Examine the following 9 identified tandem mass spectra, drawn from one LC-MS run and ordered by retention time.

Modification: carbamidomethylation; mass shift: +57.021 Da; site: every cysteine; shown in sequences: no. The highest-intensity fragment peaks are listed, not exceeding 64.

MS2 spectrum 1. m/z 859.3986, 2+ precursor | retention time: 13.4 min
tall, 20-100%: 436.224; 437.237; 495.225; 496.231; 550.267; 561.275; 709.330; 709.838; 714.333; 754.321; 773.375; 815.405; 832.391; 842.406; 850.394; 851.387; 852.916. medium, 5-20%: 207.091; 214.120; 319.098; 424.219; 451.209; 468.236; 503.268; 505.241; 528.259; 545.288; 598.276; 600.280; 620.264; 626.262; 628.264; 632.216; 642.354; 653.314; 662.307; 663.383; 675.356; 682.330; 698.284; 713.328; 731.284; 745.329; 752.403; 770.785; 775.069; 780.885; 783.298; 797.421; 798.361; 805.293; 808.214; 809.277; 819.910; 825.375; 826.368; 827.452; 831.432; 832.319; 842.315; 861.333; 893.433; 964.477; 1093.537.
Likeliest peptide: GDKGHMQAPNHSPWR
Conf.: 0.99
Also possible: none in contention
Theoretical neutral mass: 1716.7903 Da
Peaks accounted for: 495.225 = b5, 528.259 = y4-NH3, 545.288 = y4, 598.276 = a6, 626.262 = b6, 682.330 = y5, 709.330 = y12++, 709.838 = y12++ isotope, 754.321 = b7, 773.375 = y13++, 825.375 = b8, 850.394 = parent-H2O++, 893.433 = y7, 964.477 = y8

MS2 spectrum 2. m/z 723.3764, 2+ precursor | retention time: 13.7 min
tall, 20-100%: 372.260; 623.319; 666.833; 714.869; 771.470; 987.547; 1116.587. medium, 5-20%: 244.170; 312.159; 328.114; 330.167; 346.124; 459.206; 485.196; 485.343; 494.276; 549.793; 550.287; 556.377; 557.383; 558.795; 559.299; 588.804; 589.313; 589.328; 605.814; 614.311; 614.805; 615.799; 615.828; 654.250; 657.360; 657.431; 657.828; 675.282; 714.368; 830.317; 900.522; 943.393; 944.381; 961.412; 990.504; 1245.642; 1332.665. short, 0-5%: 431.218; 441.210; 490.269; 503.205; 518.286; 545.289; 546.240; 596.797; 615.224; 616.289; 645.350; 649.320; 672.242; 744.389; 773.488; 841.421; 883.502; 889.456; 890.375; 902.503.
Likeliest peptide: ISEESENTALKPK
Conf.: 0.99
Also possible: none in contention
Theoretical neutral mass: 1444.7409 Da
Peaks accounted for: 244.170 = y2, 312.159 = b3-H2O, 328.114 = SEE-H2O internal, 330.167 = b3, 346.124 = SEE internal, 372.260 = y3, 459.206 = b4, 485.343 = y4, 494.276 = y9++, 546.240 = b5, 549.793 = y10-H2O++, 550.287 = y10-NH3++, 556.377 = y5, 558.795 = y10++, 559.299 = y10++ isotope, 614.311 = y11-H2O++, 614.805 = y11-NH3++, 623.319 = y11++, 657.431 = y6, 657.828 = y12-H2O++, 666.833 = y12++, 675.282 = b6, 714.368 = parent-H2O++, 714.869 = parent-NH3++, 771.470 = y7, 883.502 = y8-NH3, 890.375 = b8, 900.522 = y8, 943.393 = b9-H2O, 944.381 = b9-NH3, 961.412 = b9, 987.547 = y9, 1116.587 = y10, 1245.642 = y11, 1332.665 = y12

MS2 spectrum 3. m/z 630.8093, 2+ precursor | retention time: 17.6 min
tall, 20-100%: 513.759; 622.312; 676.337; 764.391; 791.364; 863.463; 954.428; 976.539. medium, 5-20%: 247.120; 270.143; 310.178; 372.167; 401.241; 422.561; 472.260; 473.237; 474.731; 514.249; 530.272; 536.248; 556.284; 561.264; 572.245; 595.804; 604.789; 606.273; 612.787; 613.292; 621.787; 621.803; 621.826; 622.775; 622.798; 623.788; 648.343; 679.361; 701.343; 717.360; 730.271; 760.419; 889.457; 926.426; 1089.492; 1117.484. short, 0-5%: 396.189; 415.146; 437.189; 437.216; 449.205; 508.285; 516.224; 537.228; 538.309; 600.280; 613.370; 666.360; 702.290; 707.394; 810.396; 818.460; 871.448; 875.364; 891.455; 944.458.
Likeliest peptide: SFHEAVSDLQK
Conf.: 0.90
Also possible: none in contention
Theoretical neutral mass: 1259.6146 Da
Peaks accounted for: 372.167 = b3, 437.189 = b8++, 513.759 = y9++, 572.245 = b5, 621.803 = parent-H2O++, 760.419 = y7, 871.448 = y8-H2O, 889.457 = y8

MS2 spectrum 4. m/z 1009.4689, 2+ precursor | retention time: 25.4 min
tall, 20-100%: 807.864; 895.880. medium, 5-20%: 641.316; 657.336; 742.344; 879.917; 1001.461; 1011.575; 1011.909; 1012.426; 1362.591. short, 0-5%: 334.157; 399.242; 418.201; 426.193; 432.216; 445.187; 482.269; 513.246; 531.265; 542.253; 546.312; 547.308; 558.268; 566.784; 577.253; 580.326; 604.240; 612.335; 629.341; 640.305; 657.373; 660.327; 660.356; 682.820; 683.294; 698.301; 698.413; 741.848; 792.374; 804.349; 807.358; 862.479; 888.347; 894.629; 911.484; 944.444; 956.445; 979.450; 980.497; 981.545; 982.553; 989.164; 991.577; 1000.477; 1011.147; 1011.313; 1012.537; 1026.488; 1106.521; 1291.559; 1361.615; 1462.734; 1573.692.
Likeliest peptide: MQGQIVPDSFTHGTSEQR
Conf.: 0.90
Also possible: none in contention
Theoretical neutral mass: 2016.9323 Da
Peaks accounted for: 432.216 = y3, 445.187 = b4, 558.268 = b5, 629.341 = a6, 640.305 = b6-NH3, 657.336 = b6, 879.917 = y16++, 956.445 = b9, 1000.477 = parent-H2O++, 1361.615 = y12

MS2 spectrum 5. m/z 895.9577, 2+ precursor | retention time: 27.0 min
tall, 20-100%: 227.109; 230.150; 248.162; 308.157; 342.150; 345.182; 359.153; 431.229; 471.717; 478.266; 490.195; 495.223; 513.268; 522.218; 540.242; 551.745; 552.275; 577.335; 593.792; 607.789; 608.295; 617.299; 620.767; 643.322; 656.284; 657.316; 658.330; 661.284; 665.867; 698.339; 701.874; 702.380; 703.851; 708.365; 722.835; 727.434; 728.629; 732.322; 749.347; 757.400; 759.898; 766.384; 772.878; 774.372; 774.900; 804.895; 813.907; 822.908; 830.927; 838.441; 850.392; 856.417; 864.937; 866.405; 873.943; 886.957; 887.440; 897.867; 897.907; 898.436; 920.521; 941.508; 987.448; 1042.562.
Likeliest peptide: DKDYINTHNLVMVTK
Conf.: 0.99
Also possible: none in contention
Theoretical neutral mass: 1789.9033 Da
Peaks accounted for: 230.150 = y2-H2O, 248.162 = y2, 359.153 = b3, 431.229 = VMVT internal, 478.266 = y4, 513.268 = y9-NH3++, 522.218 = b4, 577.335 = y5, 607.789 = b10++, 608.295 = b10++ isotope, 617.299 = b5-H2O, 657.316 = b11++, 708.365 = y12-NH3++, 722.835 = b12++, 732.322 = b6-NH3, 749.347 = b6, 813.907 = b14-H2O++, 822.908 = b14++, 838.441 = y14++, 850.392 = b7, 886.957 = parent-H2O++, 887.440 = parent-NH3++, 941.508 = y8, 987.448 = b8, 1042.562 = y9

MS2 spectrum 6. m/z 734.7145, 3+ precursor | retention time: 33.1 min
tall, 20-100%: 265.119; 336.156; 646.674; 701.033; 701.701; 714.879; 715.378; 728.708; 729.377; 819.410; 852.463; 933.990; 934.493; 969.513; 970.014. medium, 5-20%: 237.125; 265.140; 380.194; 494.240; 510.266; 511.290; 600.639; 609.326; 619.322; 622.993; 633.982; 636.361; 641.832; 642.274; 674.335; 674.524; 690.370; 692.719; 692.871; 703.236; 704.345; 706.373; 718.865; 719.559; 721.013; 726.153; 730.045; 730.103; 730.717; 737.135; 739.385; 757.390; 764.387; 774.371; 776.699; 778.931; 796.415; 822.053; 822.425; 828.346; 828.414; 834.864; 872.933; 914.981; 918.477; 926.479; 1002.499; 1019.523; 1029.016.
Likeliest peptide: TYAYFKPGIDKVEISDLDK
Conf.: 0.90
Also possible: none in contention
Theoretical neutral mass: 2201.1256 Da
Peaks accounted for: 237.125 = a2, 265.119 = b2, 336.156 = b3, 511.290 = PGIDK internal, 646.674 = y17+++, 690.370 = y6, 701.033 = y18+++, 706.373 = y13-NH3++, 714.879 = y13++, 715.378 = y13++ isotope, 728.708 = parent-H2O+++, 774.371 = b6, 778.931 = y14++, 819.410 = y7, 852.463 = y15++, 918.477 = y8, 933.990 = y16++, 934.493 = y16++ isotope, 969.513 = y17++, 970.014 = y17++ isotope, 1019.523 = b18-H2O++

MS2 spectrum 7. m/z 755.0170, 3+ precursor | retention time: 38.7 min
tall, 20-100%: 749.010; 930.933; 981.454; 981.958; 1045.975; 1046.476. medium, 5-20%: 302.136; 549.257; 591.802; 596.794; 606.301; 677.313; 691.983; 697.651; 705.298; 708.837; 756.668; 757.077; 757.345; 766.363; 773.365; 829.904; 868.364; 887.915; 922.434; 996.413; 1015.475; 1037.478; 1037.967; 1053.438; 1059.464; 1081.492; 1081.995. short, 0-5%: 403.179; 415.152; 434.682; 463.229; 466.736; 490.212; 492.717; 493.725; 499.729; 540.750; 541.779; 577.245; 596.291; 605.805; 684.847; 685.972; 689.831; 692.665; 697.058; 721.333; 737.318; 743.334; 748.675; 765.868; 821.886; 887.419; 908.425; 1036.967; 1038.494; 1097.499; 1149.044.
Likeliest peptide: TAETSDLEHLLGQYQDDEAK
Conf.: 0.99
Also possible: none in contention
Theoretical neutral mass: 2262.0288 Da
Peaks accounted for: 302.136 = b3, 403.179 = b4, 434.682 = y7++, 490.212 = b5, 492.717 = b9++, 549.257 = b10++, 577.245 = y5, 596.794 = b11-H2O++, 605.805 = b11++, 689.831 = b13-NH3++, 697.651 = y18+++, 705.298 = y6, 708.837 = y12++, 721.333 = y19+++, 749.010 = parent-H2O+++, 773.365 = y13++, 829.904 = y14++, 868.364 = y7, 887.419 = y15++, 887.915 = y15++ isotope, 922.434 = y16-NH3++, 930.933 = y16++, 981.454 = y17++, 981.958 = y17++ isotope, 996.413 = y8, 1036.967 = y18-H2O++, 1037.478 = y18-NH3++, 1045.975 = y18++, 1046.476 = y18++ isotope, 1053.438 = y9, 1081.492 = y19++, 1081.995 = y19++ isotope, 1097.499 = b10

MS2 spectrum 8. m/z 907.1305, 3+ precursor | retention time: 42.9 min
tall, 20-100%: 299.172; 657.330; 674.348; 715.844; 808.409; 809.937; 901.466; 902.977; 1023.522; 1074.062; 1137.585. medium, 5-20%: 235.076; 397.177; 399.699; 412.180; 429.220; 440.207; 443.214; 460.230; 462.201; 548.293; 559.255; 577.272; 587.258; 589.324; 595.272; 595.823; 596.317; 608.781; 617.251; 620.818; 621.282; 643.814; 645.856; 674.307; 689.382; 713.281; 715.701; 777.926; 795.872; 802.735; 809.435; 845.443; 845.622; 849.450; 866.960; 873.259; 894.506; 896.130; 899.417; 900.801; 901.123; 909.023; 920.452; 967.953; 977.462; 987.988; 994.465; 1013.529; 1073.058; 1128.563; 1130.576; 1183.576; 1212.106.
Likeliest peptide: QGLFEVQDANSQLVAGFLDVKPGMR
Conf.: 0.90
Also possible: none in contention
Theoretical neutral mass: 2718.3799 Da
Peaks accounted for: 299.172 = b3, 429.220 = b4-NH3, 443.214 = y4-NH3, 460.230 = y4, 595.823 = y11++, 657.330 = b6-NH3, 674.348 = b6, 809.435 = y15++, 809.937 = y15++ isotope, 845.443 = y23+++, 899.417 = b8-H2O, 901.123 = parent-H2O+++, 901.466 = parent-NH3+++, 1023.522 = y19++, 1073.058 = y20++, 1128.563 = y21-H2O++, 1130.576 = b21++, 1137.585 = y21++

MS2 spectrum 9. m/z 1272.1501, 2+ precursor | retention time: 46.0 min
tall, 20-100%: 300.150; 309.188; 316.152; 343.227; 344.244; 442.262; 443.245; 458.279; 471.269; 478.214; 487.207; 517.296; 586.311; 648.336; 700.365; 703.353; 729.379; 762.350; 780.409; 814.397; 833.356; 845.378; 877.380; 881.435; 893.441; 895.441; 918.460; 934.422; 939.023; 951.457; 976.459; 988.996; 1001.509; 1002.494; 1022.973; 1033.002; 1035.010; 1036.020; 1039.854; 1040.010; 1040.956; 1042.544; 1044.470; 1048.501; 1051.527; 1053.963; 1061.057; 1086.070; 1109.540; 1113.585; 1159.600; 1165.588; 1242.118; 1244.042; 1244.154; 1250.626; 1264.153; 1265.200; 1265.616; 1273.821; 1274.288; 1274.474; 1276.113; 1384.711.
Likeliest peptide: TLINGFDDVALLGTIWNNENPVK
Conf.: 0.90
Also possible: none in contention
Theoretical neutral mass: 2542.3068 Da
Peaks accounted for: 343.227 = y3, 442.262 = b4, 586.311 = y5, 700.365 = y6, 814.397 = y7, 1042.544 = y19-H2O++, 1051.527 = y19++, 1113.585 = y9, 1159.600 = b11, 1384.711 = y12

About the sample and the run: organism=Flavobacterium sp. F52. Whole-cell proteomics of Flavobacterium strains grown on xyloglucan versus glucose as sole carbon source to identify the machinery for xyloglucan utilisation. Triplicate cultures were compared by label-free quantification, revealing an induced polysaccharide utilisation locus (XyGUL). Cultures harvested at mid-late growth, lysed by boiling in LDS buffer, single SDS-PAGE gel band excised, reduced/alkylated, trypsin digested; nanoLC-ESI-MS/MS on Orbitrap Fusion, 60 min gradient, 25 cm column; MaxQuant LFQ. Recorded for this sample: strain: DSM2064 (UW101); material: whole cells; medium: minimal A medium with glucose. The digestion used trypsin. MS/MS acquired on Orbitrap Fusion.